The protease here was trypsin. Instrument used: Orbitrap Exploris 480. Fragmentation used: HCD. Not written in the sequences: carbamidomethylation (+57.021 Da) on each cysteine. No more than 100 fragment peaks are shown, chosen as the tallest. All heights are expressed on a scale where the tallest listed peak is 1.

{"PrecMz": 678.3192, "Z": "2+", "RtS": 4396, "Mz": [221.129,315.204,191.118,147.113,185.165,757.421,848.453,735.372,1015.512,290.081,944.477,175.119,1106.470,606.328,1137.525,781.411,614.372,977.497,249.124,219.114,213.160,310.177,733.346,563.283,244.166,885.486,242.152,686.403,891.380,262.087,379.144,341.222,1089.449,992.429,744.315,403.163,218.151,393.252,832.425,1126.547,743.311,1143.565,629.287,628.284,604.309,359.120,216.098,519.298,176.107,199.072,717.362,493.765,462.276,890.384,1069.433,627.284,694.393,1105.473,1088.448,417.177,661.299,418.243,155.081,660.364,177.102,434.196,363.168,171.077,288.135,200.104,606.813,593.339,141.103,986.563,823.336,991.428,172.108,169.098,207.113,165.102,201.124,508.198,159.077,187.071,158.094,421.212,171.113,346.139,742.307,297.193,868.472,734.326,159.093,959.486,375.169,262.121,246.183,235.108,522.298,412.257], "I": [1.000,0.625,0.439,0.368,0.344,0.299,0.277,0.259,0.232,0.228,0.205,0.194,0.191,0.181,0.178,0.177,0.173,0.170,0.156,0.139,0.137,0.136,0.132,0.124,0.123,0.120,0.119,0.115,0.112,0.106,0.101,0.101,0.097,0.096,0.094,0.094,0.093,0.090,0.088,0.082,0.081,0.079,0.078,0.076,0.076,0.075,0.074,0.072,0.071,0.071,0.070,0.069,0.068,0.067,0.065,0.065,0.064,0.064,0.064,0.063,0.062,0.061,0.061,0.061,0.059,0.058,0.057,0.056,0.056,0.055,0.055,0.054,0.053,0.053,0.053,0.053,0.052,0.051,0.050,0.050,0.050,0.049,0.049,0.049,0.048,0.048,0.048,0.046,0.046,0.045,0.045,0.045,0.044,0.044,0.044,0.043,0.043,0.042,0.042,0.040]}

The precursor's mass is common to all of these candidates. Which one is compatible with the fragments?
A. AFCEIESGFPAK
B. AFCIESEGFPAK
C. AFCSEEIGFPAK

A

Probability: 99%
Marked peaks: 147.113: y1 | 191.118: a2 | 201.124: y2-NH3 | 218.151: y2 | 219.114: b2 | 297.193: y3-H2O | 315.204: y3 | 379.144: b3 | 403.163: int. CEI | 462.276: y4 | 519.298: y5 | 606.328: y6 | 717.362: y7-H2O | 735.372: y7 | 848.453: y8 | 959.486: y9-H2O | 977.497: y9 | 1137.525: y10
Probable second peptide in the scan: VLQAYSTAEFVK [z=2] - 213.160: b2 | 246.183: y2 | 341.222: b3 | 393.252: y3 | 412.257: b4 | 522.298: y4 | 781.411: y7 | 944.477: y8 | 1015.512: y9 | 1143.565: y10